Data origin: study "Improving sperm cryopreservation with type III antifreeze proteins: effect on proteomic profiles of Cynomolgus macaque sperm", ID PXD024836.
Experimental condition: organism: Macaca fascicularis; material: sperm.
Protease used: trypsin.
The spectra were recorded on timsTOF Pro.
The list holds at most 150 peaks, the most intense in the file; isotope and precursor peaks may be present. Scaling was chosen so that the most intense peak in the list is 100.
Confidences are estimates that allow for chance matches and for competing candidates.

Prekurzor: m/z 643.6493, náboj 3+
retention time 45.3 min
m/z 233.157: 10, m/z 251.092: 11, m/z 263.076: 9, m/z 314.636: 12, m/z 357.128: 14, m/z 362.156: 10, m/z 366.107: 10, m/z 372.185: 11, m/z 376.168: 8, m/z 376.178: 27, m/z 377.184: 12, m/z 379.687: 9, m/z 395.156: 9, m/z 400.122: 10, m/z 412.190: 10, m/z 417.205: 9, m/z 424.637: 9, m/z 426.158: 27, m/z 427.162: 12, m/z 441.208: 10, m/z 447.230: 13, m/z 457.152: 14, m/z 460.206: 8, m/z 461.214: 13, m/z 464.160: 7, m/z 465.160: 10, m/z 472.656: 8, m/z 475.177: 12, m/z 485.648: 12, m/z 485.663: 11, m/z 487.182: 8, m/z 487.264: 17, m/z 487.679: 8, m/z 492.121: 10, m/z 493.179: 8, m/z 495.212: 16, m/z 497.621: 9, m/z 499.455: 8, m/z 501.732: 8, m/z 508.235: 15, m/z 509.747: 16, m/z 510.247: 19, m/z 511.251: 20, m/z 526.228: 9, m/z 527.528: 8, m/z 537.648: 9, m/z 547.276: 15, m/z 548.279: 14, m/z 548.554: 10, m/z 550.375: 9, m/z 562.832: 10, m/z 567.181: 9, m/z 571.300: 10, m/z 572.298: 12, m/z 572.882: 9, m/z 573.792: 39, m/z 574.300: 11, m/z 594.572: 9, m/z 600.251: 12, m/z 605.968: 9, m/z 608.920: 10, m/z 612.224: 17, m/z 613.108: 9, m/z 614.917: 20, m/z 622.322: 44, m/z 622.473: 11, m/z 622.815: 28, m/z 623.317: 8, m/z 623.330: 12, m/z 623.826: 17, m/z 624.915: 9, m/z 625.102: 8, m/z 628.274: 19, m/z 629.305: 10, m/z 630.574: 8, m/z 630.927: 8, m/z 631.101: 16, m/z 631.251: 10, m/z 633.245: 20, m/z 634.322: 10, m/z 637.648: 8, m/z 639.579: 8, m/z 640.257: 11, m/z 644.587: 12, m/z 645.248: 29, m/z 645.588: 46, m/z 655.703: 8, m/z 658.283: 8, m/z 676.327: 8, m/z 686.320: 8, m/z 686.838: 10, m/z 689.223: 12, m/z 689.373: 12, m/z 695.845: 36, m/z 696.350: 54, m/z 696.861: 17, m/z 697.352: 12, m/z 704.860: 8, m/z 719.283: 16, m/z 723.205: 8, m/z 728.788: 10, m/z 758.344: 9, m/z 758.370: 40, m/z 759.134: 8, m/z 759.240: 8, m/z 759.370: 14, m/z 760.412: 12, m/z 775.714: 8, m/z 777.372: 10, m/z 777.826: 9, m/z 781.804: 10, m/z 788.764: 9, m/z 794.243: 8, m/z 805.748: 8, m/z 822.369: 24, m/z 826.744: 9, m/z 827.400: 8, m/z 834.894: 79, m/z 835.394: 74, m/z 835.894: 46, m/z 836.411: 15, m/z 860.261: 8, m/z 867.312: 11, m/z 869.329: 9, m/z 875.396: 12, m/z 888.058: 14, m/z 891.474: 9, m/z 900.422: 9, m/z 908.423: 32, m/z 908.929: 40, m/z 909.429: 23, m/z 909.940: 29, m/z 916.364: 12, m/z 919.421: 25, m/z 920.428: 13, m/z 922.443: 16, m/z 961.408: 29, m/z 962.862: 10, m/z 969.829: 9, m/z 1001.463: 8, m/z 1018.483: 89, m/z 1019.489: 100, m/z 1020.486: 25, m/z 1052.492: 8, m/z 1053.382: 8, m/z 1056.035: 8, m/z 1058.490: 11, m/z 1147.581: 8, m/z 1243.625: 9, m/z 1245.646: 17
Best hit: LFDYFPKPYPNTEAAR, 0.90
Mods: none; Molecular formula: C92H129N21O25; Calculated mass: 1927.9468 Da; Matched intensity: 39%; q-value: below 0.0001; Precursor neutral mass: 1927.926 Da
Fragment ions: b3 = 376.178, b3 M+1 = 377.184, y7++ = 379.687, internal FDY = 426.158, internal FDY M+1 = 427.162, b7-H2O++ = 447.230, y8++ = 461.214, y9++ = 509.747, y9++ M+1 = 510.247, y5 = 547.276, y10++ = 573.792, y11++ = 622.322, parent-H2O+++ = 637.648, y12++ = 695.845, y12++ M+1 = 696.350, y7 = 758.370, y7 M+1 = 759.370, y14++ = 834.894, y14++ M+1 = 835.394, y14++ M+2 = 835.894, y15++ = 908.423, y15++ M+1 = 908.929, y15++ M+2 = 909.429, y9-NH3 = 1001.463, y9 = 1018.483, y9 M+1 = 1019.489, y9 M+2 = 1020.486, y11 = 1243.625